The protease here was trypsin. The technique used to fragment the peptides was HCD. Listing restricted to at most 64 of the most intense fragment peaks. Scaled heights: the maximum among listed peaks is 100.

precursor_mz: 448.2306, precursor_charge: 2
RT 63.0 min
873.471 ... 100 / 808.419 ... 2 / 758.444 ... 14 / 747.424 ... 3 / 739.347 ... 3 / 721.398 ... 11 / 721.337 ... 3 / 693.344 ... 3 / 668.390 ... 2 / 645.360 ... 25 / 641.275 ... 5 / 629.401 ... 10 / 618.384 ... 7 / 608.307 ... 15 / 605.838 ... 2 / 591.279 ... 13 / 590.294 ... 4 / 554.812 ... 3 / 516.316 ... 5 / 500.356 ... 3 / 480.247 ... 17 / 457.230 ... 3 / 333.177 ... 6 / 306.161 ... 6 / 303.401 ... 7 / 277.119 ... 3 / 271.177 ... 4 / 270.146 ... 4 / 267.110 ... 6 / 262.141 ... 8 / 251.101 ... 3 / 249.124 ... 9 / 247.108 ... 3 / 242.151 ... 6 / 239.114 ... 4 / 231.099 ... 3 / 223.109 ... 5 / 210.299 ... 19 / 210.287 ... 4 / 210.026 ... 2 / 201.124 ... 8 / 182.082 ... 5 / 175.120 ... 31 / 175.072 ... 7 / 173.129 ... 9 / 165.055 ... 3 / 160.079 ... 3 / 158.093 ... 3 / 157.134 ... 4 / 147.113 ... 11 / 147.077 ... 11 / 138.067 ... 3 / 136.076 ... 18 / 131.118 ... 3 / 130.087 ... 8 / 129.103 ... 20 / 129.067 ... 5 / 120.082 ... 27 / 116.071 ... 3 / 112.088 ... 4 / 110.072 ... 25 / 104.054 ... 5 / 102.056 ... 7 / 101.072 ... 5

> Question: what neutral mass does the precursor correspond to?
From (m/z − 1.00728) × 2 we get 894.447 Da.

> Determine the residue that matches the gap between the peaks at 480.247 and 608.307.
The observed gap, 128.060, agrees with the residue mass of glutamine (Q), 128.059.

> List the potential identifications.
SSIQFADK (confident, 99%)

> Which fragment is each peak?
101.072 is immonium Q; 120.082 is immonium F; 129.103 is y1-H2O; 130.087 is y1-NH3; 147.077 is a2; 147.113 is y1; 175.072 is b2; 262.141 is y2; 270.146 is b3-H2O; 333.177 is y3; 480.247 is y4; 590.294 is y5-H2O; 591.279 is y5-NH3; 608.307 is y5; 721.398 is y6; 808.419 is y7